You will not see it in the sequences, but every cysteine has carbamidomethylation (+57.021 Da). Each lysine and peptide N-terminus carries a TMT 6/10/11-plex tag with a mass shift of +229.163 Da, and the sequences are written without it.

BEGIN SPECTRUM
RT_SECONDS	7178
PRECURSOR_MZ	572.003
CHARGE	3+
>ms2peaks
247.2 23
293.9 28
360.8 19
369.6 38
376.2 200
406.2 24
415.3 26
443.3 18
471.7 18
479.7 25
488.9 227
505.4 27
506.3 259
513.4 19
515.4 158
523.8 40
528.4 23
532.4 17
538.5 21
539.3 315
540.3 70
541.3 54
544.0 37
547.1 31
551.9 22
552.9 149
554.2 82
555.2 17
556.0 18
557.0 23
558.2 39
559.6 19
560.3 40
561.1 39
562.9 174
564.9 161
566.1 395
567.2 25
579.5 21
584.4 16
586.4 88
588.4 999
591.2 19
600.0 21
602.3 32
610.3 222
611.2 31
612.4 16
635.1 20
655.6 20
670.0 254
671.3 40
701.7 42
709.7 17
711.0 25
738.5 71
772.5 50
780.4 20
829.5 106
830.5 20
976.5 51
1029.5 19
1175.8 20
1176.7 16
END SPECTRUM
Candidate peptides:
* SLQLTGFQAYK - confident
Elemental formula: C74[13C]8H130N16[15N]2O21; Theoretical neutral mass: 1712.9867 Da; Protein match: Vacuolar protein sorting-associated protein 11 homolog (VPS11, Q9H270); Protein's organism: Homo sapiens; Precursor neutral mass: 1712.987 Da
Marked peaks: 376.2 is y1; 539.3 is y2; 610.3 is y3; 738.5 is y4; 671.3 is b4; 772.5 is b5; 829.5 is b6; 415.3 is b6²⁺; 976.5 is b7; 488.9 is b7²⁺; 552.9 is b8²⁺; 588.4 is b9²⁺; 670.0 is b10²⁺; 406.2 is b6-H2O²⁺; 479.7 is b7-H2O²⁺; 566.1 is parent-H2O³⁺; 611.2 is y3 M+1; 830.5 is b6 M+1

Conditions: The material is from Homo sapiens. The study engineers an Fc-based transport vehicle binding CD98hc (SLC3A2) to carry antibodies across the blood-brain barrier, and characterises its kinetics and biodistribution in knock-in mice and cynomolgus monkeys. These runs are TMT-multiplexed proteomics of isolated brain vessels (capillaries), likely used to profile membrane transporter targets such as CD98hc at the blood-brain barrier. The runs are two TMT sets, each split into 8 high-pH fractions. Proteins were subjected to digestion with trypsin. The spectra come from Orbitrap Fusion, and fragmentation was by CID. The fragment scans are low resolution (about ±0.5 m/z).